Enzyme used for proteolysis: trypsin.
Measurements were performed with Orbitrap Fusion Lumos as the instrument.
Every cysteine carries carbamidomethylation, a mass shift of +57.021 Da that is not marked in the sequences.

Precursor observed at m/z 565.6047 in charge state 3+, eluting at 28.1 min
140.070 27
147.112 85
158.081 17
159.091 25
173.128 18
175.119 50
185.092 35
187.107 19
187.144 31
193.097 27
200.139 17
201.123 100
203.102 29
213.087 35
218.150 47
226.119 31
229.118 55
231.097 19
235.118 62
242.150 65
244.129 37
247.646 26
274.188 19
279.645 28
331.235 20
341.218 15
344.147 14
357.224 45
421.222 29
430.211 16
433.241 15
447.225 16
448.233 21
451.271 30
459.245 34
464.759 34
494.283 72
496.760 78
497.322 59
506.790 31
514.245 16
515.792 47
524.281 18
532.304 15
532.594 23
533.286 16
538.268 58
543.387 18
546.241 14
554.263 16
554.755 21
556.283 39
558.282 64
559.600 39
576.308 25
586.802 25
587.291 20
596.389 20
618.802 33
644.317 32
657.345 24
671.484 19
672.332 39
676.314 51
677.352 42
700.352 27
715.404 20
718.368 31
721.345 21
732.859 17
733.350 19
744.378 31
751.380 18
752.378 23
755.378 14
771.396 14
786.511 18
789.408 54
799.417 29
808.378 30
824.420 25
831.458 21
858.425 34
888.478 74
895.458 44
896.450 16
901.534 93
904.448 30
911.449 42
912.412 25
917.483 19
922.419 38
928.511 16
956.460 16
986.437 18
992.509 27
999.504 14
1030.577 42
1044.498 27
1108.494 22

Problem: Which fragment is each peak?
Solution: imm(W) at 159.09, y1 at 175.12, a2 at 203.10, b2-H2O at 213.09, b2 at 231.10, y4-CH4SO(2+) at 247.65, y2 at 274.19, y4(2+) at 279.65, y3-CH4SO at 357.22, y3 at 421.22, y4-CH4SO at 494.28, y8-NH3(2+) at 546.24, y8(2+) at 554.76, y4 at 558.28, p-H2O(3+) at 559.60, y9-CH4SO(2+) at 586.80, y9(2+) at 618.80, y10-CH4SO(2+) at 644.32, y5-CH4SO at 657.35, y10(2+) at 676.31, y5 at 721.35, y11(2+) at 732.86, y6-CH4SO at 744.38, b6-H2O at 755.38, y6 at 808.38, y7-CH4SO at 858.43, y7 at 922.42, y8-CH4SO at 1044.50, y8 at 1108.49

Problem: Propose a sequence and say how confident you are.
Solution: ETIDKWNSYHM[+15.9949]VR
Conf.: near certain, 99%